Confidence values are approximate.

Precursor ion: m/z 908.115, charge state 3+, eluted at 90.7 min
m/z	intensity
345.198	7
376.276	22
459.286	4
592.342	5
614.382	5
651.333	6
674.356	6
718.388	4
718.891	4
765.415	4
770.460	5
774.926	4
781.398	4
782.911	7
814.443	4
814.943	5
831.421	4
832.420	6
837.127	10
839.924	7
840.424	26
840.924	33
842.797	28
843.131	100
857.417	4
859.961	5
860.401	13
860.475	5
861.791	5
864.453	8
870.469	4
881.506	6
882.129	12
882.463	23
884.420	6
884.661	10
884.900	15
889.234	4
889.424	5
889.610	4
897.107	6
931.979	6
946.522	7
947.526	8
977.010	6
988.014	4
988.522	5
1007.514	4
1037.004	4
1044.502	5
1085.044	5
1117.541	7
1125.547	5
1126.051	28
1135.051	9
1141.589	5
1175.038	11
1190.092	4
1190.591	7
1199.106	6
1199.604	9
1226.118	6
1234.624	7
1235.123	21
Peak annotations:
mz,ion
345.198,b1+
376.276,y1+
651.333,y3+
674.356,b4+
832.420,b6+
839.924,b11++
860.475,y5-NH3+
946.522,y6-H3PO4+
947.526,y6-H3PO4+ iso1
1044.502,y6+
1190.591,y8-H3PO4+
Top candidate: [TMT6plex]-DISEGTMNK[TMT6plex]EDS[Phospho]LIC[Carbamidomethyl]DK[TMT6plex] 90%
Elemental formula: C102[13C]12H192N24[15N]3O42PS2; Cleavages seen: 6 of 16; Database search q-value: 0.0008; From protein: Ubiquitin-like protein, putative (PF3D7_1132000, Q8II45); Species: Plasmodium falciparum; Measured neutral mass: 2721.323 Da; Residues whose order the peaks leave open: I2-E4, G5-T6, M7-D11, S12-I14, C15-D16

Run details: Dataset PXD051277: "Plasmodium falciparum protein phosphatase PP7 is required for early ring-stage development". Sample species: Plasmodium falciparum 3D7. Experimental condition: strain: 3D7 DiCre PP7-HA:loxP; material: schizonts (saponin-lysed parasite pellet); medium: RPMI 1640 with Albumax II in human erythrocytes; extract: SMOAC phosphopeptide enrichment, basic reversed-phase fractionation; tmt channels: vehicle (DMSO) vs rapamycin-induced PP7 disruption, 5 each; fraction: fraction 4. Proteins were cut into peptides with trypsin. Instrument used: Orbitrap Eclipse. Fragmentation used: CID.